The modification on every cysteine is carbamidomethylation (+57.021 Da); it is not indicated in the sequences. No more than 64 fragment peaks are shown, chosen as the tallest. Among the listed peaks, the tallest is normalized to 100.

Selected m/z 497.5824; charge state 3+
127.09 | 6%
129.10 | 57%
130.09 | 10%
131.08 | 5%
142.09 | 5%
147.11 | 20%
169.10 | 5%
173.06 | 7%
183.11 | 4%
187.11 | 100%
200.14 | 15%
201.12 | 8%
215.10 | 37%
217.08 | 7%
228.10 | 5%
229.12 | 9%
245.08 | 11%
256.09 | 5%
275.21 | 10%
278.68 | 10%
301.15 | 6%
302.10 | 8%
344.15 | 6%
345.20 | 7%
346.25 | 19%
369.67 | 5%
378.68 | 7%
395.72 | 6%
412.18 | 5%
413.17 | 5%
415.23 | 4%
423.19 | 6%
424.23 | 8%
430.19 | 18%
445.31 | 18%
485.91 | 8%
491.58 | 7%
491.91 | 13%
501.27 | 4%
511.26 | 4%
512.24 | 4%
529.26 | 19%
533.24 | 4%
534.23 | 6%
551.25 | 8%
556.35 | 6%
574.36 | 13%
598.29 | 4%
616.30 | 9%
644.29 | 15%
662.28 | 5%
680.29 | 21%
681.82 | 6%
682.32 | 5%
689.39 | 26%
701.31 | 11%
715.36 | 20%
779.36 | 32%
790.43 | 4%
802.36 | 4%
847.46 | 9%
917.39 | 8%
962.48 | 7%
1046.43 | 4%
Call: KGDEVDGTDEVAKK
Certainty: 99%
Elemental formula: C61H103N17O26
Theoretical neutral mass: 1489.7260 Da
Error: -0.4 ppm
Cleavages seen: 12 of 13
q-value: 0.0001
Protein's organism: Mus musculus
Residues whose order the peaks leave open: G2-D3
Explained peaks: y1 +K = 147.11, y2 +K = 275.21, y3 +A = 346.25, y4 +V = 445.31, y5 +E = 574.36, y6 +D = 689.39, y6(2+) = 345.20, y7 +T = 790.43, y7(2+) = 395.72, y8 +G = 847.46, y8(2+) = 424.23, y9 +D = 962.48, y13(2+) = 681.82, b3 +KGD = 301.15, b4 +E = 430.19, b5 +V = 529.26, b6 +D = 644.29, b7 +G = 701.31, b8 +T = 802.36, b9 +D = 917.39, b10 +E = 1046.43, y1-18 = 129.10, y1-17 = 130.09, y5-18 = 556.35, y5-18(2+) = 278.68, y8-18(2+) = 415.23, b2-17 = 169.10, b4-18 = 412.18, b4-17 = 413.17, b5-18 = 511.26, a5 = 501.27, a6 = 616.30, precursor-18(3+) = 491.58, precursor-17(3+) = 491.91, int GD = 173.06, int AK = 200.14, int EV-28 = 201.12, int TD = 217.08, int EV = 229.12, int DE = 245.08, int GDE = 302.10, int DEV = 344.15
Probable co-eluting peptide: DVVEQM[+15.9949]EK [z=2] - b2 = 215.10, y3 = 423.19, y4 = 551.25, y5 = 680.29, y6 = 779.36

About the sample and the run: The origin of the sample is Mus musculus. Streptavidin bead pull-down of biotinylated proteins from TurboID-MFN2 expressing cells; LC-MS/MS on Q Exactive. Digested with trypsin. Instrument: Q Exactive; fragmentation: HCD.